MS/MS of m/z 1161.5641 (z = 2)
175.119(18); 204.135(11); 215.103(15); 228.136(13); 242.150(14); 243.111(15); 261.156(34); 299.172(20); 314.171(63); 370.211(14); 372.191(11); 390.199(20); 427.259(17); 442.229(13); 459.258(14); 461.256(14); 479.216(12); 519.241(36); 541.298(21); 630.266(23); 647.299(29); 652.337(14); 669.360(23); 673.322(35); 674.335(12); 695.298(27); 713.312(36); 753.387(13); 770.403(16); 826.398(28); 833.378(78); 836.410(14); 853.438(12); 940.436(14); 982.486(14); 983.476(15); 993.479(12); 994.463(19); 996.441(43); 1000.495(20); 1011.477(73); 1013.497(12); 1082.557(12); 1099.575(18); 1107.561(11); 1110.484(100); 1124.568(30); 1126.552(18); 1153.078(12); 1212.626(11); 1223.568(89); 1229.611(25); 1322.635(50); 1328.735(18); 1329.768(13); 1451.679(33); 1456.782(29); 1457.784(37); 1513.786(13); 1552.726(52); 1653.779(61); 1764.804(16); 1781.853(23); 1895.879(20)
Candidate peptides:
- VDVLNQTTEVINYWQEEGK[Carbamidomethyl] (prob. 55%)
- VDVLNQTTEVINYWQEE[Carbamidomethyl]GK (prob. 15%)
Too few site-determining ions to place the modification firmly.
Measured neutral mass: 2321.114 Da
Peak labels for the first candidate: [(204.135, "y1"), (215.103, "b2"), (228.136, "internal LN"), (243.111, "internal NQ"), (261.156, "y2"), (314.171, "b3"), (372.191, "y3-H2O"), (390.199, "y3"), (427.259, "b4"), (442.229, "internal DVLN"), (519.241, "y4"), (541.298, "b5"), (630.266, "y5-NH3"), (647.299, "y5"), (669.360, "b6"), (770.403, "b7"), (833.378, "y6"), (853.438, "b8-H2O"), (982.486, "b9-H2O"), (983.476, "b9-NH3"), (996.441, "y7"), (1000.495, "b9"), (1110.484, "y8"), (1223.568, "y9"), (1322.635, "y10"), (1451.679, "y11"), (1552.726, "y12"), (1653.779, "y13"), (1764.804, "y14-NH3"), (1895.879, "y15")]

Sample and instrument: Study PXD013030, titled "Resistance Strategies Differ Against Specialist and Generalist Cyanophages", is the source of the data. Experimental condition: organism: Synechococcus; treatment: cyanophage infection. The protease used was trypsin. Mass spectrometer: Q Exactive. Fragmentation method: HCD.